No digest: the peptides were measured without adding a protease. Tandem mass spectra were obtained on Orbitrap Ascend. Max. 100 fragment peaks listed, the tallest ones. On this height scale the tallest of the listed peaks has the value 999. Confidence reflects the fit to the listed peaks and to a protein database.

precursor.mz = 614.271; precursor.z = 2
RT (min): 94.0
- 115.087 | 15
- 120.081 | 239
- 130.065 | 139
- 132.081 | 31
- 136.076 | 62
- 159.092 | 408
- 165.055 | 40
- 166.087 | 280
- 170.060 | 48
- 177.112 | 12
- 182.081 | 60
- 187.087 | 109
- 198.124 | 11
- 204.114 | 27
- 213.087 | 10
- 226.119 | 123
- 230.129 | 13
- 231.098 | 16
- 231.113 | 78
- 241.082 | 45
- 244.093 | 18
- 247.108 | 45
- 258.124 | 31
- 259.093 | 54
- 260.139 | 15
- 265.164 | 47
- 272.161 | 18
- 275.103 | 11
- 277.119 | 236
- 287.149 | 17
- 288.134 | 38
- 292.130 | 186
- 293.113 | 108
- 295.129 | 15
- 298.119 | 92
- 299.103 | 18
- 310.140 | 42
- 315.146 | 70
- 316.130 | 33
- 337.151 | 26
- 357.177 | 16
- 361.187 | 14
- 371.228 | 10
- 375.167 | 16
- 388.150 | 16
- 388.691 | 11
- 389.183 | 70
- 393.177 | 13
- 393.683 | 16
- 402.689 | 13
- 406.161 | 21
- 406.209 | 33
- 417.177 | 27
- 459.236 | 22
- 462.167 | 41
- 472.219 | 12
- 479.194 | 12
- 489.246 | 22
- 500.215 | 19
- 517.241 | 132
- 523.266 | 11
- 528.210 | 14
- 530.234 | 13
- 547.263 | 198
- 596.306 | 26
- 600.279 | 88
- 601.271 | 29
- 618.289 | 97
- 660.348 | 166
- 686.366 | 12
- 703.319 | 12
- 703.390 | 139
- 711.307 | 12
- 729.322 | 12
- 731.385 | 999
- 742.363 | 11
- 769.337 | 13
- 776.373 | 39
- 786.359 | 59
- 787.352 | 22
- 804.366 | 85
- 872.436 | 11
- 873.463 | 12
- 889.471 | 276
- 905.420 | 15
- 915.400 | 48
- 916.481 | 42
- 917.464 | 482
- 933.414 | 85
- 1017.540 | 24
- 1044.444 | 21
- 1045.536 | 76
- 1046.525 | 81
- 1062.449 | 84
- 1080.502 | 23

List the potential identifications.
PQYQTWEEF
ID confidence: 0.99
Close rivals: none close

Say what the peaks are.
120.081 is imm(F); 136.076 is imm(Y); 159.092 is imm(W); 166.087 is y1; 198.124 is a2; 226.119 is b2; 277.119 is y2-H2O; 295.129 is y2; 361.187 is a3; 375.167 is internal-YQT-H2O; 389.183 is b3; 393.177 is internal-YQT; 406.161 is y3-H2O; 417.177 is internal-TWE; 489.246 is a4; 500.215 is b4-NH3; 517.241 is b4; 600.279 is b5-H2O; 618.289 is b5; 776.373 is a6; 786.359 is b6-H2O; 804.366 is b6; 905.420 is a7; 915.400 is b7-H2O; 933.414 is b7; 1044.444 is b8-H2O; 1062.449 is b8
Probably mixed in: RQFDLAWQY/2 at m/z 613.80, with 182.081 is y1; 310.140 is y2; 547.263 is b4; 660.348 is b5; 731.385 is b6; 917.464 is b7